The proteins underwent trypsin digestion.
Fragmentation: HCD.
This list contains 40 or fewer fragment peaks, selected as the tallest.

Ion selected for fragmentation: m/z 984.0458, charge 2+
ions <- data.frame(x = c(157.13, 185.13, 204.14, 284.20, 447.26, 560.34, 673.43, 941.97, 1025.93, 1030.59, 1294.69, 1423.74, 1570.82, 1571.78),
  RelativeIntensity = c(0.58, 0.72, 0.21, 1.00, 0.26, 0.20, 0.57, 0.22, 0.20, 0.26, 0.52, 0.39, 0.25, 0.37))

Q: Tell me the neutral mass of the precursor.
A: Computed: 1966.077 Da. Method: (m/z − 1.00728) × 2.

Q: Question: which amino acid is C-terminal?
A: Lysine, i.e. K.

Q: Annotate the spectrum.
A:
204.14  y2 +GK
447.26  y5 +SGV
560.34  y6 +L
673.43  y7 +I
1030.59  y10 +DEI
1294.69  y12 +TY
1423.74  y13 +E
1570.82  y14 +F
185.13  b2 +AI
284.20  b3 +V
157.13  a2

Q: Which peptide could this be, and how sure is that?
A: AIVLFETYDEIILSGVGK (0.99)